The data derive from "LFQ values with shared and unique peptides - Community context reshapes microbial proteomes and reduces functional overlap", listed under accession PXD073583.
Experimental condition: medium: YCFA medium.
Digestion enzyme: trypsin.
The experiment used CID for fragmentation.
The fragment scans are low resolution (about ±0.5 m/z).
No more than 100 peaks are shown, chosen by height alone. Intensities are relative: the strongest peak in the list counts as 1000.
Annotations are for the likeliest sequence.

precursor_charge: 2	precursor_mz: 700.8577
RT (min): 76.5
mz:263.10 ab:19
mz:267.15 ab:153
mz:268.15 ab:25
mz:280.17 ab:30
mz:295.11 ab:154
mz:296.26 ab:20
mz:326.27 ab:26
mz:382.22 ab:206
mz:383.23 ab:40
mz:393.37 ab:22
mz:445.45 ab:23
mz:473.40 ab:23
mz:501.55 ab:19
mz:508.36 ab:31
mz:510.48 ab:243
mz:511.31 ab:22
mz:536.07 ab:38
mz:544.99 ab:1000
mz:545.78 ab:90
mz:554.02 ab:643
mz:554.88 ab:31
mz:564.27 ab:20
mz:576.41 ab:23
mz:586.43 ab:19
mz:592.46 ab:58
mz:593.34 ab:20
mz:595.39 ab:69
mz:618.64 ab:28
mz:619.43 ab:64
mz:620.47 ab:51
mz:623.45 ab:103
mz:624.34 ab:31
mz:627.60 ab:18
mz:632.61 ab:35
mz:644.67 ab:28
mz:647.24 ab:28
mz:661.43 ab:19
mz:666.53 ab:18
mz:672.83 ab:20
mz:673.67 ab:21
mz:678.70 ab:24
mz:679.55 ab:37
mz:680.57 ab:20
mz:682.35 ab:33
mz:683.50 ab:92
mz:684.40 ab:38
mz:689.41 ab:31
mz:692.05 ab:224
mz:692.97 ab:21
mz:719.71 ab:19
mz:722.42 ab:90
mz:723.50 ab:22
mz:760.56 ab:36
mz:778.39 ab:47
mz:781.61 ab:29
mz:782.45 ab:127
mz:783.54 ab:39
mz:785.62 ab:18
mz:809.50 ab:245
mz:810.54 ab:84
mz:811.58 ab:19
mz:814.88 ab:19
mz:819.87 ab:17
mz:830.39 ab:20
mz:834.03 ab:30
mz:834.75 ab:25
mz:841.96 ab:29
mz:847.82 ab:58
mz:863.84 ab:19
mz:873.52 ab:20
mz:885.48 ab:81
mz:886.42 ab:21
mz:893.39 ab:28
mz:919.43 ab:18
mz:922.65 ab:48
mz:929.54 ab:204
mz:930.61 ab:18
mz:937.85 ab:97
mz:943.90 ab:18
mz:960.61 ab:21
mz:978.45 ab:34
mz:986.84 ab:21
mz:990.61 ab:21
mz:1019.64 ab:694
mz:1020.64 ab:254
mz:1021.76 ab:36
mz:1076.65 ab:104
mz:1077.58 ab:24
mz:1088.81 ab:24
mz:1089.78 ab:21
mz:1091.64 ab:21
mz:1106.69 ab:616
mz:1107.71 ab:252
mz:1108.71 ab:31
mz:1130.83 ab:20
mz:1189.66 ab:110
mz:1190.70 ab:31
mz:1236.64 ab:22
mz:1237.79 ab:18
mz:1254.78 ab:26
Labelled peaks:
y3+ +FVK 393.37
y4+ +D 508.36
y5+ +D 623.45
y6+ +V 722.42
y7+ +S 809.50
y8+ +L 922.65
y9+ +P 1019.64
y9++ 510.48
y10+ +S 1106.69
y10++ 554.02
b2+ +FF 295.11
b3+ +S 382.22
b5+ +PL 592.46
b6+ +S 679.55
b11+ 1254.78
y10-H2O++ 544.99
b6-H2O+ 661.43
b7-H2O+ 760.56
b9-H2O+ 990.61
a2+ 267.15
precursor-H2O++ 692.05
b3+ isotope 383.23
b5+ isotope 593.34
y5+ isotope 624.34
b6+ isotope 680.57
y6+ isotope 723.50
y7+ isotope 810.54
y9+ isotope 1020.64
y10+ isotope 1107.71
Putative IDs:
- FFSPLSVDDFVK, probability 99%
Elemental formula: C68H97N13O19 | Calculated mass: 1399.7024 Da | Precursor mass error: -1.1 ppm | Matched intensity: 67% | Bond coverage: 9 of 11 | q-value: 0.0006 | Precursor neutral mass: 1399.701 Da | Order not shown by the fragments: F10-V11